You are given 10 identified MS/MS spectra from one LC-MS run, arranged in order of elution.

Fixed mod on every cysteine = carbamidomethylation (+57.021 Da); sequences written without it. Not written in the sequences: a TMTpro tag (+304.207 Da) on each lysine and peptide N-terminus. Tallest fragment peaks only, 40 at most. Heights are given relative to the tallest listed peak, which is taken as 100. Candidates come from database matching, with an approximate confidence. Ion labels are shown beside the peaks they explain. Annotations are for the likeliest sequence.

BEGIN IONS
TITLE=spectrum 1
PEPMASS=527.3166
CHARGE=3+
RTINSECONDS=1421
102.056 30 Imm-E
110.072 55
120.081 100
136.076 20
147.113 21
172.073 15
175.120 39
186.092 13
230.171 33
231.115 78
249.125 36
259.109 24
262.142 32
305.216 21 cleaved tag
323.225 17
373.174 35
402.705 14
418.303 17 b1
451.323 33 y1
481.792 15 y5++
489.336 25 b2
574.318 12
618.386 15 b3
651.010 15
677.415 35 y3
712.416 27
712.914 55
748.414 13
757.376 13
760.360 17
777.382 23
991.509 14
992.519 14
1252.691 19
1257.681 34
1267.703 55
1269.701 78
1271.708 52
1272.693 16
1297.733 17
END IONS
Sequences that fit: {"LAEERPEK": "90%"}
Chemical formula: C57[13C]14H120N14[15N]4O21
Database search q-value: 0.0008
Protein: Nuclear speckle splicing regulatory protein 1 (Nsrp1, Q5NCR9)

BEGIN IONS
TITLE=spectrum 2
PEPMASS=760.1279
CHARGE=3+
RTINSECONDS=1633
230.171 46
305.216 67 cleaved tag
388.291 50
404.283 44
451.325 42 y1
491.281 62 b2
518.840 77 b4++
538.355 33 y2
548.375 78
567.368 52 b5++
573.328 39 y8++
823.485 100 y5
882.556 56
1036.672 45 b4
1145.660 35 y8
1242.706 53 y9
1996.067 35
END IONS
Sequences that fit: {"ADLKPPPQPTSSK": "99%"}
Chemical formula: C84[13C]21H175N19[15N]6O29
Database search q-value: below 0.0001
Protein: CST complex subunit CTC1 (Ctc1, Q5SUQ9)

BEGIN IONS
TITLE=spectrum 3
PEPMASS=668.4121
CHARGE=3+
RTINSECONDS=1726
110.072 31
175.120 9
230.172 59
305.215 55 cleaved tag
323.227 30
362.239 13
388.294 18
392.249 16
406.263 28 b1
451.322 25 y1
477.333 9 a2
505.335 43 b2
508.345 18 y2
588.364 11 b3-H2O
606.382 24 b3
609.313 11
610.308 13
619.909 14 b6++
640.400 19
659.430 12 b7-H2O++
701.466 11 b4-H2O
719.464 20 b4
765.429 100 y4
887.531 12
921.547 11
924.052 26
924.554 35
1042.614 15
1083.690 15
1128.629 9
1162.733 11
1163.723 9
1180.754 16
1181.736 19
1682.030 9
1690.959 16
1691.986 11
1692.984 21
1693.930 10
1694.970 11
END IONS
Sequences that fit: {"TVTISKPCGK": "99%"}
Chemical formula: C70[13C]21H158N16[15N]6O24S
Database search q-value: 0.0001
Protein: Pleiotrophin (Ptn, P63089)

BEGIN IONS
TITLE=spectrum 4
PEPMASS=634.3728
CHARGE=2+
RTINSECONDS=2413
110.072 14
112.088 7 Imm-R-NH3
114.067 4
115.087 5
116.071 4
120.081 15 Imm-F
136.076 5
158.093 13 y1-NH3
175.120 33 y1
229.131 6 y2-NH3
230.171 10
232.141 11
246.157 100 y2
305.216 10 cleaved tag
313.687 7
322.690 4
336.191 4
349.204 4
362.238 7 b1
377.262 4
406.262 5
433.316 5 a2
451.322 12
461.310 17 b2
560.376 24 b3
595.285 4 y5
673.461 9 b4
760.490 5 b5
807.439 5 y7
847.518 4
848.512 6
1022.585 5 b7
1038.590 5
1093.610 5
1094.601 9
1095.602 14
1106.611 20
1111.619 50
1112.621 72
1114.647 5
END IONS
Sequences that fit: {"GVVISFDAR": "99%"}
Chemical formula: C51[13C]7H95N13[15N]2O16
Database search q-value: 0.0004
Protein: Phosphopentomutase (Pgm2, Q7TSV4)

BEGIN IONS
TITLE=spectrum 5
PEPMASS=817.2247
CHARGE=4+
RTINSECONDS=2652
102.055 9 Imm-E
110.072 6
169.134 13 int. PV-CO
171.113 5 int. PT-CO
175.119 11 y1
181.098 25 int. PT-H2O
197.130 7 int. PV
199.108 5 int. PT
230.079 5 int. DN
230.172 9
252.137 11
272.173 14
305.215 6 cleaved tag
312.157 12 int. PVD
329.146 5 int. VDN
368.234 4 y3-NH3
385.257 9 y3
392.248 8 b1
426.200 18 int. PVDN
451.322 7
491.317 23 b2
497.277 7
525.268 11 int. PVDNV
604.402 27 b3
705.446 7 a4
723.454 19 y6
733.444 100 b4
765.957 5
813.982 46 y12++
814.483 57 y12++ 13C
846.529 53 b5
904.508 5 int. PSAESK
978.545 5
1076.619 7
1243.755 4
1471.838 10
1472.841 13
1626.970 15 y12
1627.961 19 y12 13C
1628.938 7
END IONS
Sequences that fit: {"SVIEIPTAPVDNVPSAESKPQIPIR": "90%"}
Chemical formula: C134[13C]14H247N33[15N]4O44
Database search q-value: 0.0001
Protein: Ankyrin-2 (Ank2, Q8C8R3)

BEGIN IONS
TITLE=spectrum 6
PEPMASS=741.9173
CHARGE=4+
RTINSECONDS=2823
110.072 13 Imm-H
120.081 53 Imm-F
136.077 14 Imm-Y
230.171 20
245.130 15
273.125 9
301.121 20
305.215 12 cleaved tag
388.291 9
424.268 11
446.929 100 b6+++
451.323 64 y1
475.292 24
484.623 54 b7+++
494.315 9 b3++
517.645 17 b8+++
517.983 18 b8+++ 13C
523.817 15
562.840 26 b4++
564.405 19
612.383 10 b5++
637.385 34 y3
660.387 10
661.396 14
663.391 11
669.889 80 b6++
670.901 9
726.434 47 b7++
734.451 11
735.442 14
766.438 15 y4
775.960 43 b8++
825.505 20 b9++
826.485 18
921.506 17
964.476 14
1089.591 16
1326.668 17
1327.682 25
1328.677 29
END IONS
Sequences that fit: {"KYSHVDLVVMVDGFEGEK": "99%"}
Chemical formula: C116[13C]21H217N25[15N]6O38S
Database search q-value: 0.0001
Protein: Serine--tRNA ligase, cytoplasmic (Sars1, P26638)

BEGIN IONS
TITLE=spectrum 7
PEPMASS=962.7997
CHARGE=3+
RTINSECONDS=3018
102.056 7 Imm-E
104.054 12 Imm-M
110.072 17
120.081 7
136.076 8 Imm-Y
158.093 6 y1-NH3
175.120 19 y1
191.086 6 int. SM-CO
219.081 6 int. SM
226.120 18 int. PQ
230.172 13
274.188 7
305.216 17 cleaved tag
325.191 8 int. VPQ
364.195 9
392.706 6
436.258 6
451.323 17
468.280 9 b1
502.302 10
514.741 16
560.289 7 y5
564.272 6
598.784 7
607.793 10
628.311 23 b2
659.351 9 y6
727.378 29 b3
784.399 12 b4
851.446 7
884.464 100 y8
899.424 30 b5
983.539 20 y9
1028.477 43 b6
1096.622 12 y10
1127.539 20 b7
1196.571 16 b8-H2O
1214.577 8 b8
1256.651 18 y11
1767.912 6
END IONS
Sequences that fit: {"YCVGDEVSMADVCLVPQVANAER": "99%"}
Chemical formula: C115[13C]7H197N31[15N]2O41S3
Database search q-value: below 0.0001
Protein: Maleylacetoacetate isomerase (Gstz1, Q9WVL0)

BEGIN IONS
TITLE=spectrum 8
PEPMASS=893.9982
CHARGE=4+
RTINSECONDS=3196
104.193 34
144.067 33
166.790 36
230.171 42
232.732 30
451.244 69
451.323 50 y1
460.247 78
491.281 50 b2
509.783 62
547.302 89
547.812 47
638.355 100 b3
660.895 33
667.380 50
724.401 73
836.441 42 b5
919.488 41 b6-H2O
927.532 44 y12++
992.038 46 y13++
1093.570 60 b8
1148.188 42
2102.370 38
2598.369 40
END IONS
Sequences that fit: {"ADFPTTVGLLAAEEGGGLELEGEKEK": "90%"}
Chemical formula: C140[13C]21H261N31[15N]6O52
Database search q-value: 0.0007
Protein: Actin-like protein 6B (Actl6b, Q99MR0)

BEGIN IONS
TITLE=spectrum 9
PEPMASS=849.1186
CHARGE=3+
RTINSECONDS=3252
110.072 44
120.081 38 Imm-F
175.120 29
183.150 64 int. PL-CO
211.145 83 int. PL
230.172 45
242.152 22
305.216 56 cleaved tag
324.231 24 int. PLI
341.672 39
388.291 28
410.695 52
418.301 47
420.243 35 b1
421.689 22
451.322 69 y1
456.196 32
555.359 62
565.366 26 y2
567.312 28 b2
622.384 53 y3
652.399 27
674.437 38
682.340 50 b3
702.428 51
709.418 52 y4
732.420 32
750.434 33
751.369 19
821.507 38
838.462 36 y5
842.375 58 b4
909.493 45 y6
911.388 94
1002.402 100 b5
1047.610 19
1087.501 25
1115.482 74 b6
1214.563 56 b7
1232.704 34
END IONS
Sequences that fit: {"DFDCCLVVPLIAESGNK": "99%"}
Chemical formula: C99[13C]14H183N23[15N]4O34S2
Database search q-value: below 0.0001
Protein: Glutamate receptor-interacting protein 1 (Grip1, Q925T6)

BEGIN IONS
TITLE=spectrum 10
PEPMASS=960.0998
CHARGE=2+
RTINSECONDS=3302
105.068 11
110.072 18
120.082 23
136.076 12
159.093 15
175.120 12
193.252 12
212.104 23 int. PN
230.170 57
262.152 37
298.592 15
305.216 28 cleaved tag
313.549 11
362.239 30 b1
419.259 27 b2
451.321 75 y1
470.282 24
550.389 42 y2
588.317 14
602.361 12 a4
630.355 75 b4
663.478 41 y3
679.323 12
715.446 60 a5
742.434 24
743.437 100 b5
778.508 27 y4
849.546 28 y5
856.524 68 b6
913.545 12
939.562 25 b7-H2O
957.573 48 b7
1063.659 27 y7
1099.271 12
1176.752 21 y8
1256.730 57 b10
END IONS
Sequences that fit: {"GGPNIITLADIVK": "99%"}
Chemical formula: C75[13C]14H153N17[15N]4O24
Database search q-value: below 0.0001
Protein: Casein kinase II subunit alpha (Csnk2a1, Q60737)

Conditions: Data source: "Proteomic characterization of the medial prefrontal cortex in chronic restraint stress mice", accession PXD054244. Species: Mus musculus. Experimental condition: material: medial prefrontal cortex. Cleavage enzyme: trypsin. Data were collected on Orbitrap Fusion Lumos.